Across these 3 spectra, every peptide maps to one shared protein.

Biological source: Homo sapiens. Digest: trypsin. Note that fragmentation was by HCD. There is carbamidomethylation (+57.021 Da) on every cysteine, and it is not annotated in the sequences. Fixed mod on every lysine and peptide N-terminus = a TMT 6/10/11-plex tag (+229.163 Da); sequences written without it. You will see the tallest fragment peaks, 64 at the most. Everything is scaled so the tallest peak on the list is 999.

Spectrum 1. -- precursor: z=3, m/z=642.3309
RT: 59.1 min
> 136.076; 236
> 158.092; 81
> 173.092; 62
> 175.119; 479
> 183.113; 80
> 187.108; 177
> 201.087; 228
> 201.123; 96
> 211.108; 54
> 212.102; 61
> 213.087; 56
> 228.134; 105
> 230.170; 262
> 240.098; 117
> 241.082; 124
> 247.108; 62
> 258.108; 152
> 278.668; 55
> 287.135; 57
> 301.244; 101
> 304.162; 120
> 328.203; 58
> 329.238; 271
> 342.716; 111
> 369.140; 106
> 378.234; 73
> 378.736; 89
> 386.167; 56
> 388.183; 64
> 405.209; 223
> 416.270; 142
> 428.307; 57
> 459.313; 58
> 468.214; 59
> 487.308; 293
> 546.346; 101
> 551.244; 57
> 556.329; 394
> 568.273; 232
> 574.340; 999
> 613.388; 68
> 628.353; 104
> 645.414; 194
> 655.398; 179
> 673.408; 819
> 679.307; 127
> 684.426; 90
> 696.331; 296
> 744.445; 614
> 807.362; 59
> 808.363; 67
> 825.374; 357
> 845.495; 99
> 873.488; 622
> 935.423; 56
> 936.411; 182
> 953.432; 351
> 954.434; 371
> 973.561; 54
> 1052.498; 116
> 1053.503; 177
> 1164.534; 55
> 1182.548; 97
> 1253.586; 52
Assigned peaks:
136.076 → immonium Y
158.092 → y1-NH3
173.092 → int AE-CO
175.119 → y1
187.108 → int SV
201.087 → int AE
228.134 → int VQ
230.170 → intact tag
240.098 → int QE-H2O
258.108 → int QE
287.135 → y2-NH3
301.244 → a1
304.162 → y2
329.238 → b1
386.167 → int QEQ
388.183 → y3-NH3
405.209 → y3
416.270 → b2
459.313 → a3
468.214 → y7-H2O++
487.308 → b3
546.346 → a4
551.244 → y4-NH3
556.329 → b4-H2O
568.273 → y4
574.340 → b4
645.414 → a5
655.398 → b5-H2O
673.408 → b5
679.307 → y5-NH3
696.331 → y5
744.445 → b6
807.362 → y6-H2O
825.374 → y6
845.495 → a7
873.488 → b7
935.423 → y7-H2O
936.411 → y7-NH3
953.432 → y7
954.434 → y7 isotope
1052.498 → y8
Suggested sequence: VSASVAEVQEQYTER (confidence 99%)

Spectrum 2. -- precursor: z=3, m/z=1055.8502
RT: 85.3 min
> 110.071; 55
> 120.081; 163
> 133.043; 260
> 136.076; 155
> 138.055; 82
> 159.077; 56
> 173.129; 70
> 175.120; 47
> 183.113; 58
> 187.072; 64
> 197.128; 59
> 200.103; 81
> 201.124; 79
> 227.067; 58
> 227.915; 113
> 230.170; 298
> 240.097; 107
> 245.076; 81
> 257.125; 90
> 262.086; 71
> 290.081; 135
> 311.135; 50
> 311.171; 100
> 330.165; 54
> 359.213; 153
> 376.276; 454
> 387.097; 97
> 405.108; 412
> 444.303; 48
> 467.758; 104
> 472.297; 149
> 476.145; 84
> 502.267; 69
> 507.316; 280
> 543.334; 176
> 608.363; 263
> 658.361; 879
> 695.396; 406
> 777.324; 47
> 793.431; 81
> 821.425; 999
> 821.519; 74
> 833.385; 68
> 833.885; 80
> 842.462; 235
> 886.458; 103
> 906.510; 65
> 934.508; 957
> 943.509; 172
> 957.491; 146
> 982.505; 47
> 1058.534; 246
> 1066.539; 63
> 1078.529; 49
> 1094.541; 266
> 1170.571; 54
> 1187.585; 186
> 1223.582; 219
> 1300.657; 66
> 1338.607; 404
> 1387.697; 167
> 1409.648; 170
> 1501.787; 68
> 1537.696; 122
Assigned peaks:
120.081 → immonium F
133.043 → immonium C(cam)
136.076 → immonium Y
159.077 → int AD-CO
173.129 → int LS-CO
183.113 → int LS-H2O
187.072 → int AD
200.103 → int AQ
201.124 → int LS
227.067 → int ED-H2O
230.170 → intact tag
245.076 → int ED
257.125 → int QQ
262.086 → int CE-CO
290.081 → int CE
330.165 → int SLE
359.213 → b1
376.276 → y1
387.097 → int CED-H2O
405.108 → int CED
444.303 → a2
472.297 → b2
476.145 → int CEDA
507.316 → y2
543.334 → b3
608.363 → y3
658.361 → b4
695.396 → y4
793.431 → a5
821.425 → b5
842.462 → y5
906.510 → a6
934.508 → b6
943.509 → y6
1058.534 → y7
1066.539 → a7
1094.541 → b7
1187.585 → y8
1223.582 → b8
1300.657 → y9
1338.607 → b9
1387.697 → y10
1409.648 → b10
1537.696 → b11
Suggested sequence: ELADYLCEDAQQLSLEDTFSTMK (confidence 99%)

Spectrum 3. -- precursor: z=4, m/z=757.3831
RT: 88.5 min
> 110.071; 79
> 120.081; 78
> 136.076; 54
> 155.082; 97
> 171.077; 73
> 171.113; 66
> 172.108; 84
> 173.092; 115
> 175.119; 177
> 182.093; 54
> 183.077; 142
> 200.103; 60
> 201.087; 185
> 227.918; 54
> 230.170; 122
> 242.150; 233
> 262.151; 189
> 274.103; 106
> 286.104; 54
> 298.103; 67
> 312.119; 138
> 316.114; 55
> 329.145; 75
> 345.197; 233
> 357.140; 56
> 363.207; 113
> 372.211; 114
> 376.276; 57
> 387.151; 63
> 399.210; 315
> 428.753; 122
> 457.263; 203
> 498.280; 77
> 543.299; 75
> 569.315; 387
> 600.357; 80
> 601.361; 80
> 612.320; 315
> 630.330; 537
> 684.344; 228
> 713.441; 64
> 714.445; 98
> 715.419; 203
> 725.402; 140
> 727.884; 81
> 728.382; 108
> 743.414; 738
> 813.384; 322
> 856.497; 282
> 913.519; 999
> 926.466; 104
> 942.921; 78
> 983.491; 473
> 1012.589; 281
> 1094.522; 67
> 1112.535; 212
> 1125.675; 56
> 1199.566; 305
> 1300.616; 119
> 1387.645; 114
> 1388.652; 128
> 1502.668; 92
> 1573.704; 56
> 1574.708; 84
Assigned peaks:
110.071 → immonium H
171.113 → int LG
172.108 → int QA-CO
173.092 → int AE-CO
175.119 → y1
183.077 → int AE-H2O
200.103 → int QA
201.087 → int AE
230.170 → intact tag
242.150 → int LQ
262.151 → y2
274.103 → int ADS
298.103 → int EAD-H2O
316.114 → int EAD
329.145 → int QAE
345.197 → b1
387.151 → int AEAD
399.210 → y3
498.280 → y4
543.299 → b3
569.315 → y5
612.320 → b4-H2O
630.330 → b4
684.344 → y6
715.419 → a5
725.402 → b5-H2O
743.414 → b5
813.384 → y7
856.497 → b6
913.519 → b7
926.466 → y8
942.921 → y18-NH3++
983.491 → y9
1012.589 → b8
1094.522 → y10-H2O
1112.535 → y10
1125.675 → b9
1199.566 → y11
1300.616 → y12
1387.645 → y13
1388.652 → y13 isotope
1502.668 → y14
1573.704 → y15
1574.708 → y15 isotope
Suggested sequence: DPTSLLGVLQAEADSTSEGLEDAVHSR (confidence 99%)

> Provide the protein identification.
Inverted formin-2 (INF2, Q27J81).

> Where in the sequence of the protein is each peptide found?
VSASVAEVQEQYTER (854-868), ELADYLCEDAQQLSLEDTFSTMK (892-914), DPTSLLGVLQAEADSTSEGLEDAVHSR (1133-1159).

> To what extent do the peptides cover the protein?
5% of the protein: 65 of 1249 residues.